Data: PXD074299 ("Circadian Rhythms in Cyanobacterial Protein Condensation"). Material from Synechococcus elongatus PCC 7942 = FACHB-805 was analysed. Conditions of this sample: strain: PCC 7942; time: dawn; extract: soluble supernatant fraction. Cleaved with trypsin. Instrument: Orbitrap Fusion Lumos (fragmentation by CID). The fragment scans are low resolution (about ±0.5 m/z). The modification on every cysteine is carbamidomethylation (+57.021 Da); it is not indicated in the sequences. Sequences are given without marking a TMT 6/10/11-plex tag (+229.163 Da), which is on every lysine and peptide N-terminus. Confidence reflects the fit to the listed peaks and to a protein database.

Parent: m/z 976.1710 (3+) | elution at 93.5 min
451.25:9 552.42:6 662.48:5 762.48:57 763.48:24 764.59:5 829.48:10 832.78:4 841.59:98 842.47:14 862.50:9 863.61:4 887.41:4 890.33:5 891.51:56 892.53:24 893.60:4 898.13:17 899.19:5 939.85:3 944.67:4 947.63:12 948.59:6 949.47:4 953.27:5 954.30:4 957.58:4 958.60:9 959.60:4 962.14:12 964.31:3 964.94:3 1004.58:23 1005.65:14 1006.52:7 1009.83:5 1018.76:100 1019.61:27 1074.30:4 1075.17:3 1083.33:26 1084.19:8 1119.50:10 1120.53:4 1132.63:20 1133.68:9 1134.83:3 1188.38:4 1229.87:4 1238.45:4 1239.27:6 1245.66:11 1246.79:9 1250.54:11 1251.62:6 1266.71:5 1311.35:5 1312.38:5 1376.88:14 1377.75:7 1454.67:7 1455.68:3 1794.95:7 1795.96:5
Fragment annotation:
  451.25 y_3
  552.42 y_4
  762.48 y_6
  841.59 b_12(2+)
  891.51 y_7
  892.53 y_7 M+1
  898.13 b_13(2+)
  962.14 b_14(2+)
  1004.58 y_8
  1005.65 y_8 M+1
  1006.52 b_6
  1018.76 y_17(2+) or b_15(2+)
  1083.33 b_16(2+)
  1119.50 b_7
  1120.53 b_7 M+1
  1132.63 y_9
  1133.68 y_9 M+1
  1245.66 y_10
  1246.79 y_10 M+1
  1266.71 b_8
  1311.35 b_20-H2O(2+)
  1376.88 b_21(2+)
  1454.67 b_10
  1455.68 b_10 M+1
  1794.95 b_13
  1795.96 b_13 M+1
First choice: QQNYQDLM(ox)GMNLLQIEPLTYIR (0.70) or QQNYQDLMGM(ox)NLLQIEPLTYIR (0.25)
Observed mass: 2925.491 Da